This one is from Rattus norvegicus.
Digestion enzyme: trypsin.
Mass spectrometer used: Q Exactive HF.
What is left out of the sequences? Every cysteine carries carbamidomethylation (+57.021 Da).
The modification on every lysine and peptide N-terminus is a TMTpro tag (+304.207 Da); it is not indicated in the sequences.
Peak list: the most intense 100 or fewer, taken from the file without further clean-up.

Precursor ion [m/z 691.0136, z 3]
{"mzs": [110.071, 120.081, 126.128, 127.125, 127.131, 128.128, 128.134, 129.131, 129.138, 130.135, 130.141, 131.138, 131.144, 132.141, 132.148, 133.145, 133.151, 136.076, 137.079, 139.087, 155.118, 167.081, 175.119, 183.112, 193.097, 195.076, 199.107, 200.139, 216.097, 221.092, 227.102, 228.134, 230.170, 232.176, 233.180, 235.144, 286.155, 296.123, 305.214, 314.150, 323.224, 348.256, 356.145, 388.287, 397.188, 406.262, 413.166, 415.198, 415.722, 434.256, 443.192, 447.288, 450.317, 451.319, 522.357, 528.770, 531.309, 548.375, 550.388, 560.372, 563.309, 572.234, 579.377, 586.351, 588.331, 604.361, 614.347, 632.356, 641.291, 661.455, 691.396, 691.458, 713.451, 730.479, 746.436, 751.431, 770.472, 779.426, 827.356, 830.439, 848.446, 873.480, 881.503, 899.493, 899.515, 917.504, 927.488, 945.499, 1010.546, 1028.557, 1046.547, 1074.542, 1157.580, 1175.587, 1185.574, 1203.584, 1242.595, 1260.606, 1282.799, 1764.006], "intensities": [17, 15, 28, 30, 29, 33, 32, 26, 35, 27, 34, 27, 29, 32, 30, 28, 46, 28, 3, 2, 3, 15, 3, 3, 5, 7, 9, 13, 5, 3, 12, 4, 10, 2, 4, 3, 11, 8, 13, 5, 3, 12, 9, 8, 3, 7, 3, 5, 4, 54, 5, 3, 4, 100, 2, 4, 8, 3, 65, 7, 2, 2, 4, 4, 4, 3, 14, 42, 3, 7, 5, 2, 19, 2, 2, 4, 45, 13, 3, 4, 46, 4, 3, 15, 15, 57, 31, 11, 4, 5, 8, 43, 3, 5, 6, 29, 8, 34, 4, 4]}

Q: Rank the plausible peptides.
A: EPTFS(ph)PEEGYVK
Chance of being right: 99%

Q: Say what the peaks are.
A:
y(1) +K 451.319
y(2) +V 550.388
y(3) +Y 713.451
y(4) +G 770.472
y(5) +E 899.515
y(6) +E 1028.557
y(7)++ +P 563.309
b(1) +E 434.256
b(2) +P 531.309
b(3) +T 632.356
b(4) +F 779.426
y(5)-H2O 881.503
y(6)-H2O 1010.546
b(3)-H2O 614.347
b(5)-H3PO4 848.446
b(6)-H3PO4 945.499
b(7)-H3PO4 1074.542
b(8)-H3PO4 1203.584
b(9)-H3PO4 1260.606
a(1) 406.262
a(3) 604.361
a(4) 751.431
int(GY-CO) 193.097
int(PT) 199.107
int(GY) 221.092
int(PE) 227.102
int(PEE) 356.145
int(PEEG) 413.166
imm(F) 120.081
imm(Y) 136.076
whole tag 305.214
reporter 126.128
reporter 127.125
reporter 127.131
reporter 128.128
reporter 128.134
reporter 129.131
reporter 129.138
reporter 130.135
reporter 130.141
reporter 131.138
reporter 131.144
reporter 132.141
reporter 132.148
reporter 133.145
reporter 133.151
imm(Y) iso1 137.079

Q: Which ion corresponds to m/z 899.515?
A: The peak at m/z 899.515 comes from y(5), that is, the last 5 residues (EGYVK), charge 1+.